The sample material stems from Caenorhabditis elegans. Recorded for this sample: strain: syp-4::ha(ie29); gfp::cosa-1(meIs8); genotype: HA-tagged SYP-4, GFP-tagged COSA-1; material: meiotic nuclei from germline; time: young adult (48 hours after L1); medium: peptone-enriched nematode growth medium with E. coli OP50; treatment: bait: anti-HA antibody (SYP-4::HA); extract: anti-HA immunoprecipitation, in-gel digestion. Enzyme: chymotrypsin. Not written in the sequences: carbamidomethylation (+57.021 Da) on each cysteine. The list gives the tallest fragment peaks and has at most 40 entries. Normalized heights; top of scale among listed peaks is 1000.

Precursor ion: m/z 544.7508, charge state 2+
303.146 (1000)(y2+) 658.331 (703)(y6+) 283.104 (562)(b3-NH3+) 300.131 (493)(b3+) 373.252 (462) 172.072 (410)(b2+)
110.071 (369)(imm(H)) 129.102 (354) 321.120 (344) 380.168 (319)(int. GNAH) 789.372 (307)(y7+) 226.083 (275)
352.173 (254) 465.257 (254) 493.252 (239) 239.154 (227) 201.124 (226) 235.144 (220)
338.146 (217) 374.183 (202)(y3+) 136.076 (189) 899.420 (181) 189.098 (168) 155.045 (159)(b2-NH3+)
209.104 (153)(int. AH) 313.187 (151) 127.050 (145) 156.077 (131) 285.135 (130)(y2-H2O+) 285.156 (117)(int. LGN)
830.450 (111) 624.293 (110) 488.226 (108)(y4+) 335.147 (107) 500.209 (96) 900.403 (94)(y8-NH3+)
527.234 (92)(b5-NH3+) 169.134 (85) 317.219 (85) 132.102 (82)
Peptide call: GNQMLGNAHF, probability 99%
Mods: none; Formula: C46H69N15O14S; Mass error: +0.1 ppm; Explained intensity: 53%; Cleavages seen: 6 of 9; Source protein: Large ribosomal subunit protein eL13 (rpl-13, P91128); Residues: 5-14; Species: Caenorhabditis elegans